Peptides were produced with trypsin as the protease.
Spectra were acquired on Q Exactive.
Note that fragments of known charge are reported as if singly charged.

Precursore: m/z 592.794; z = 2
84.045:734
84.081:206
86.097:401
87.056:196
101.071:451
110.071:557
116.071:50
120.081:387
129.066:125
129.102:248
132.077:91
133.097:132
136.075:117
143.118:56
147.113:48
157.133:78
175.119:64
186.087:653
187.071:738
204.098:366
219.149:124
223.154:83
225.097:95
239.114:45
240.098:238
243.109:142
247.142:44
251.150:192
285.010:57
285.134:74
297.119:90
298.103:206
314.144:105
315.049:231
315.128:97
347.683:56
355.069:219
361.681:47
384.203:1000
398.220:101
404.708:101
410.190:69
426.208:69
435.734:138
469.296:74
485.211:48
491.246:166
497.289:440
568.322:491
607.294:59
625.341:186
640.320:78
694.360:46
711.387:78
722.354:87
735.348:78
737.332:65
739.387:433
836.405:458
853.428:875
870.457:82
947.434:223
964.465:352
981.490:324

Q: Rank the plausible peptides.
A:
1. VFHLAGNNQQG 99%

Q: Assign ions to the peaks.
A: 84.045 [imm Q-NH3], 86.097 [imm L/I], 87.056 [imm N], 101.071 [imm Q], 110.071 [imm H], 120.081 [imm F], 129.066 [internal AG], 186.087 [y2-H2O], 187.071 [y2-NH3], 204.098 [y2], 219.149 [a2], 223.154 [internal HL-CO], 243.109 [internal NQ], 247.142 [b2], 251.150 [internal HL], 285.134 [internal FH], 314.144 [y3-H2O], 315.128 [y3-NH3], 361.681 [b7-NH3 2+], 384.203 [b3], 398.220 [internal FHL], 485.211 [internal NNQQ], 491.246 [b9 2+], 497.289 [b4], 568.322 [b5], 625.341 [b6], 711.387 [a7], 722.354 [b7-NH3], 739.387 [b7], 836.405 [b8-NH3], 853.428 [b8], 964.465 [b9-NH3], 981.490 [b9]

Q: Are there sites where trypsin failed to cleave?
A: No missed sites.

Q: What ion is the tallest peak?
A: m/z 384.203 represents b3, namely the first 3 residues (VFH), charge 1+.

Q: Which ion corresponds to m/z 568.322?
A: The peak at m/z 568.322 is b5: the first 5 residues (VFHLA), charge 1+.